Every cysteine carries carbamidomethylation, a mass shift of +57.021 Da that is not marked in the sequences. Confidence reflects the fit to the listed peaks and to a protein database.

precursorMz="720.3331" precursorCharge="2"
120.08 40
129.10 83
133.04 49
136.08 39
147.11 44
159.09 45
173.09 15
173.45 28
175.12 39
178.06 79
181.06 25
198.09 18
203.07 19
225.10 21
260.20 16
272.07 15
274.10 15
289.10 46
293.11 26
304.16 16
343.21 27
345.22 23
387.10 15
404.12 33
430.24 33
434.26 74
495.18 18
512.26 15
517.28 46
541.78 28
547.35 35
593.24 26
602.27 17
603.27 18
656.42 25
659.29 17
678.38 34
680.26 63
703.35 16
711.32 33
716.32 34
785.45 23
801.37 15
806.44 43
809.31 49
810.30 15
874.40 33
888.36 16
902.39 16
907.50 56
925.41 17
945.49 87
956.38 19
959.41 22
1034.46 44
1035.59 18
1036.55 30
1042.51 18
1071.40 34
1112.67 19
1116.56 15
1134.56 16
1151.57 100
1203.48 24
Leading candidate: CQDETQMISSLK, 90%
Mods: only the fixed ones
Chemical formula: C57H98N16O23S2
Calculated monoisotopic mass: 1438.6432 Da
Explained intensity: 35%
Bond coverage: 9 of 11
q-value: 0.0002
Protein: Epidermal growth factor receptor substrate 15-like 1 (EPS15L1, Q9UBC2)
Protein's organism: Homo sapiens
Observed mass: 1438.652 Da
Residues the ladder does not order: C1-Q2
Fragment annotation:
| m/z | ion |
|---|---|
| 129.10 | y1-H2O |
| 133.04 | a1 |
| 147.11 | y1 |
| 260.20 | y2 |
| 272.07 | b2-NH3 |
| 289.10 | b2 |
| 387.10 | b3-NH3 |
| 404.12 | b3 |
| 434.26 | y4 |
| 547.35 | y5 |
| 678.38 | y6 |
| 711.32 | prec-H2O 2+ |
| 806.44 | y7 |
| 907.50 | y8 |
| 1036.55 | y9 |
| 1151.57 | y10 |

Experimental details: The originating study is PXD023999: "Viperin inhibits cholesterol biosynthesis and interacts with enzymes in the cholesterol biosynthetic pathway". Source species: Homo sapiens. The enzyme used for digestion was trypsin. Precursors were fragmented using HCD; instrument: Orbitrap Fusion.